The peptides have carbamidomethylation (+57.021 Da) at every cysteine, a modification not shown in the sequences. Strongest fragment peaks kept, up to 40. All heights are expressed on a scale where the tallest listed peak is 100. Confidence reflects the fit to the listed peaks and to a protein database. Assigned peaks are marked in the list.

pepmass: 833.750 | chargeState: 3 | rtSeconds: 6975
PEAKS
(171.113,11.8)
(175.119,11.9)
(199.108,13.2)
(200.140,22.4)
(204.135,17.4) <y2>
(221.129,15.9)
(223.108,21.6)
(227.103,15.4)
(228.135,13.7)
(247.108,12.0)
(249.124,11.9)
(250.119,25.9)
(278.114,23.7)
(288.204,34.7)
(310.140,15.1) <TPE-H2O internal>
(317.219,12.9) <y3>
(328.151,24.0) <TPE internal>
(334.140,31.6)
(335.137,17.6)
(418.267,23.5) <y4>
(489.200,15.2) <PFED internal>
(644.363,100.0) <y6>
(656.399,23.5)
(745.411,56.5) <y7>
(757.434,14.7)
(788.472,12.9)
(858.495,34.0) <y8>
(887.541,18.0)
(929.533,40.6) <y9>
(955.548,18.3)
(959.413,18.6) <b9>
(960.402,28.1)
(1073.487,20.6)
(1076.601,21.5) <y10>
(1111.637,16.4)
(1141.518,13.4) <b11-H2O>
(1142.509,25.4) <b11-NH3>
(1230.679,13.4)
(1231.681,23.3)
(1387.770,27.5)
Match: LPFEDANDGISYTFAITPETLGK
Probability: 90%
Chemical formula: C114H171N25O38
Calculated mass: 2498.2217 Da
Bond coverage: 9 of 22
Protein: Formate acetyltransferase (pflB, D5RDZ7)
Protein's organism: Fusobacterium nucleatum
Observed mass: 2498.228 Da
Order taken from the database: L1-G9, I10-T13, P18-E19, G22-K23

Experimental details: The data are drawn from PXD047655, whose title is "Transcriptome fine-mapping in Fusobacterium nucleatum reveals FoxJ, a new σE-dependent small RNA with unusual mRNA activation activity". Biological source: Fusobacterium nucleatum subsp. nucleatum ATCC 23726. Recorded for this sample: strain: ATCC 23726; material: cells; genome: NZ_CP028109.1. The protease used was trypsin. Spectra from Orbitrap Fusion, fragmentation method HCD.